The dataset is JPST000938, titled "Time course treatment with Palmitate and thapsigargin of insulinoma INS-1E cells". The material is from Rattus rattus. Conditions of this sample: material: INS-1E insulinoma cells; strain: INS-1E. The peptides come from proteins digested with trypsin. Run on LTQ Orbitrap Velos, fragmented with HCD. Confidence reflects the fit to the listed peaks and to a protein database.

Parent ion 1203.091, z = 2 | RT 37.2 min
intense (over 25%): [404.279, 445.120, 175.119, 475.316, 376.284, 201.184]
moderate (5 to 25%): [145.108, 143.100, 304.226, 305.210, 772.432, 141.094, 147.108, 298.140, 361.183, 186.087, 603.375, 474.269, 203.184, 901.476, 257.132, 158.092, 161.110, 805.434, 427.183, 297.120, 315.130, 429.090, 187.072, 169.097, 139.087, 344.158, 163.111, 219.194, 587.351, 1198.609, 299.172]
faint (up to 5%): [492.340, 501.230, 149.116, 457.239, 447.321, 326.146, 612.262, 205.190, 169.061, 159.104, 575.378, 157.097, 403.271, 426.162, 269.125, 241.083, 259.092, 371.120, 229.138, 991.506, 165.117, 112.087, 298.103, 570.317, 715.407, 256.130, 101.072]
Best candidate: (+304.21)-VAQSDGEESPAEEGQLLGER
Conf.: 99%
PTMs: an iTRAQ 8-plex tag on the N-terminus
Matched intensity: 61%
From protein: Protein transport protein Sec31A (Sec31a, Q9Z2Q1)
Neutral mass: 2404.167 Da
Fragment ions: 101.072 = immonium Q; 112.087 = immonium R-NH3; 158.092 = y1-NH3; 169.061 = int GE-H2O; 169.097 = int PA; 175.119 = y1; 186.087 = int GQ; 187.072 = int GE; 241.083 = int EE-H2O; 256.130 = int SPA; 259.092 = int EE; 297.120 = int EGQ-H2O; 298.140 = int PAE; 299.172 = int GQL; 305.210 = tag ion; 315.130 = int EGQ; 344.158 = y3-NH3; 361.183 = y3; 376.284 = a1; 404.279 = b1; 427.183 = int PAEE; 447.321 = a2; 457.239 = y4-NH3; 474.269 = y4; 475.316 = b2; 570.317 = y5-NH3; 575.378 = a3; 587.351 = y5; 603.375 = b3; 612.262 = int PAEEGQ; 715.407 = y6; 772.432 = y7; 805.434 = b5; 901.476 = y8; 991.506 = b7; 1198.609 = y11